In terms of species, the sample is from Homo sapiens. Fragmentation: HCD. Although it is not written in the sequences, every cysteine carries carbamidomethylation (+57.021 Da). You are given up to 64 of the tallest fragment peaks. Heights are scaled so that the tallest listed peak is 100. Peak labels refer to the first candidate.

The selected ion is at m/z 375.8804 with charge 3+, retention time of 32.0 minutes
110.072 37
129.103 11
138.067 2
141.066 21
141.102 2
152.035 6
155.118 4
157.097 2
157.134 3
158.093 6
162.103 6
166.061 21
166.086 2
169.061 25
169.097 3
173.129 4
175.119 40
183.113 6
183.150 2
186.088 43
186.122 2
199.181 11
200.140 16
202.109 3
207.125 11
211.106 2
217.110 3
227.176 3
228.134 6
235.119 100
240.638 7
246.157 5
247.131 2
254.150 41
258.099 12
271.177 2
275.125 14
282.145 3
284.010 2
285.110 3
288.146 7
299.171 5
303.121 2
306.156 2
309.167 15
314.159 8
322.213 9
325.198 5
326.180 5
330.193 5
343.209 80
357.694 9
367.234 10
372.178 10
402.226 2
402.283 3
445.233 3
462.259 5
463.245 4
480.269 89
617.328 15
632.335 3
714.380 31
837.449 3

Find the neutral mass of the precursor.
1124.619 Da, which is the difference m/z − 1.00728 multiplied by 3.

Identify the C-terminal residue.
R (arginine).

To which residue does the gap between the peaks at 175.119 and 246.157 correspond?
For a gap of 71.038, the match is alanine (A), with residue mass 71.037.

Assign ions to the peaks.
235.12: PH internal, 480.27: y4, 343.21: y3, 186.09: b2, 175.12: y1, 110.07: immonium H, 714.38: y6, 169.06: b2-NH3, 200.14: NI-CO internal, 617.33: y5, 309.17: y5²⁺, 275.13: HH internal, 199.18: IL-CO internal, 207.13: PH-CO internal, 372.18: PHH internal, 357.69: y6²⁺, 240.64: y4²⁺, 228.13: NI internal, 158.09: a2, 246.16: y2, 462.26: y4-H2O, 299.17: b3, 325.20: y3-H2O, 326.18: y3-NH3, 463.25: y4-NH3, 282.15: b3-NH3, 227.18: IL internal, 169.10: PA internal, 141.10: PA-CO internal, 247.13: HH-CO internal, 271.18: a3, 306.16: HPA internal

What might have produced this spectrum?
ANILPHHPAR
Match confidence: almost certain, 99%

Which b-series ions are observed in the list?
b2 and b3.

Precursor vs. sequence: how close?
The theoretical m/z is 375.8807, which gives an error of -0.8 ppm.

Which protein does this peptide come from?
Acid-sensing ion channel 1 (ASIC1, P78348), residues 511 to 520.

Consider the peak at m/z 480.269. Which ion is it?
m/z 480.269 is identified as y4, representing the last 4 residues (HPAR), charge 1+.